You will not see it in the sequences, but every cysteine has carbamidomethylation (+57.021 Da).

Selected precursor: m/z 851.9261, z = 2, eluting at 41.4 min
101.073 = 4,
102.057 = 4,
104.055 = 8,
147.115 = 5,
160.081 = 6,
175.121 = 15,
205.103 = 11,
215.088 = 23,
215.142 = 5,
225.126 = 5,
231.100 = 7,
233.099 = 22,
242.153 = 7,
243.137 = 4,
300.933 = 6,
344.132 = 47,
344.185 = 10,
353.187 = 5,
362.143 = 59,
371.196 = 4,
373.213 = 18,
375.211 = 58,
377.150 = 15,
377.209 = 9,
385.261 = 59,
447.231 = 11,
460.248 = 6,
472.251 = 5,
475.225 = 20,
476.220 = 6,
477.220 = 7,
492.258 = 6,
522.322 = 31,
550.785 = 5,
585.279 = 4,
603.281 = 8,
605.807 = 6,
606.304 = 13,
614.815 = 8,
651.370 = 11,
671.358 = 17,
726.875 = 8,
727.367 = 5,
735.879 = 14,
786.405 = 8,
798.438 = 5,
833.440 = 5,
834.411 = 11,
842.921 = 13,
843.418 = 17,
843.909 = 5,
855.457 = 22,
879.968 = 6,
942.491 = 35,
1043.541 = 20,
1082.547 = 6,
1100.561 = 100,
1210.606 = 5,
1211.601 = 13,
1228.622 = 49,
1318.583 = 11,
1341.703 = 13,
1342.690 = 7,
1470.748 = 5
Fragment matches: y(1) +R at 175.121, y(3) +PI at 385.261, y(4) +H at 522.322, y(5) +E at 651.370, y(6) +F at 798.438, y(7) +G at 855.457, y(8) +S at 942.491, y(9) +T at 1043.541, y(10) +G at 1100.561, y(10)++ at 550.785, y(11) +Q at 1228.622, y(11)++ at 614.815, y(12) +L at 1341.703, y(12)++ at 671.358, y(13) +E at 1470.748, y(13)++ at 735.879, y(14)++ +T at 786.405, b(2) +MT at 233.099, b(3) +E at 362.143, b(4) +L at 475.225, b(12) at 1318.583, y(10)-H2O at 1082.547, y(11)-H2O at 1210.606, y(11)-NH3 at 1211.601, y(11)-H2O++ at 605.807, y(11)-NH3++ at 606.304, y(13)-H2O++ at 726.875, y(13)-NH3++ at 727.367, b(2)-H2O at 215.088, b(3)-H2O at 344.132, b(5)-H2O at 585.279, a(2) at 205.103, a(4) at 447.231, prec-H2O++ at 842.921, prec-NH3++ at 843.418, int. EL-CO at 215.142, int. EL-H2O at 225.126, int. TE at 231.100, int. LQ at 242.153, int. EL at 243.137, int. TEL at 344.185, int. ELQ-H2O at 353.187, int. ELQ at 371.196, imm(Q) at 101.073, imm(E) at 102.057, imm(M) at 104.055
Candidates, best first:
1. MTELQGTSGFEHPIR: 0.99
Modifications: none; Calculated mass: 1701.8145 Da; Precursor mass error: +13.6 ppm; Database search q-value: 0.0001; Source protein: Glutamyl aminopeptidase (pepA, A0AAW9KAD4); Position in protein: 12-26; Observed mass: 1701.838 Da; Order not shown by the fragments: P13-I14

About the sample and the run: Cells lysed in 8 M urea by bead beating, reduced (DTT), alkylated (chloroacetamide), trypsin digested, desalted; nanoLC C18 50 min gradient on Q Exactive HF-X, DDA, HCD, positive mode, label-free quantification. Sample details: material: bacterial cells; medium: meat simulation medium; time: exponential growth phase. The proteins underwent trypsin digestion. Fragment spectra were generated by HCD and measured on Q Exactive HF-X.